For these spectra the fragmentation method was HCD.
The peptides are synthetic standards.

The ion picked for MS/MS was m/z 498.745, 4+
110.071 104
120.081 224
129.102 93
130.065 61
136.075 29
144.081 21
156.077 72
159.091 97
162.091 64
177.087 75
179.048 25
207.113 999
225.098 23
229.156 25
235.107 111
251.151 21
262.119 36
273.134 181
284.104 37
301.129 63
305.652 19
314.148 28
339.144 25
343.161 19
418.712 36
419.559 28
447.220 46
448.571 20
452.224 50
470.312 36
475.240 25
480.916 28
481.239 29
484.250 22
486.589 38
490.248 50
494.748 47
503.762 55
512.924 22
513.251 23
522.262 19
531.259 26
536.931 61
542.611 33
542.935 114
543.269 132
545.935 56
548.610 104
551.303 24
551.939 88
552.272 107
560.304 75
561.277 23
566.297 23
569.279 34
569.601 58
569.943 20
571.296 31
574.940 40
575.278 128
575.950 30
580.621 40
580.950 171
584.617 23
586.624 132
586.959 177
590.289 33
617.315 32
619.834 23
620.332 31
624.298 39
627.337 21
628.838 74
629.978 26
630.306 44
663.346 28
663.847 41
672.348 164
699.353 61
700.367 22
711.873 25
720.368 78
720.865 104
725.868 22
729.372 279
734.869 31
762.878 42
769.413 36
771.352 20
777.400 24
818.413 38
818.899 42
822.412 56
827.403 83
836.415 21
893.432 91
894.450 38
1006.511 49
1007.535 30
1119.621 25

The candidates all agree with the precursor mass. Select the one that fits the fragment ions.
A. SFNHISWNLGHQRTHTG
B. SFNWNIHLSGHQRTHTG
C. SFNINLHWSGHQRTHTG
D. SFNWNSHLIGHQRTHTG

D fits best. How many b and y ions does each candidate match? 14 for A, 16 for B, 12 for C and 21 for D.

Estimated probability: 0.99
Assignments:
110.071 → H immonium
120.081 → F immonium
159.091 → W immonium
177.087 → y(2)
207.113 → a(2)
225.098 → int. SH
235.107 → b(2)
251.151 → int. HL
262.119 → int. FN
273.134 → int. NW-CO
301.129 → int. NW
314.148 → y(3)
339.144 → int. NSH
418.712 → y(7)²⁺
419.559 → y(11)³⁺
447.220 → y(8)²⁺
448.571 → y(12)³⁺
452.224 → int. NSHL
486.589 → y(13)³⁺
503.762 → y(9)²⁺
548.610 → y(14)³⁺
551.303 → y(10)-H2O²⁺
560.304 → y(10)²⁺
571.296 → y(5)
586.624 → y(15)³⁺
586.959 → y(15)³⁺ isotope
619.834 → y(11)-H2O²⁺
620.332 → y(11)-H2O²⁺ isotope
628.838 → y(11)²⁺
663.346 → y(12)-H2O²⁺
663.847 → y(12)-H2O²⁺ isotope
672.348 → y(12)²⁺
699.353 → y(6)
720.368 → y(13)-H2O²⁺
720.865 → y(13)-NH3²⁺
729.372 → y(13)²⁺
822.412 → y(14)²⁺
836.415 → y(7)
893.432 → y(8)
1006.511 → y(9)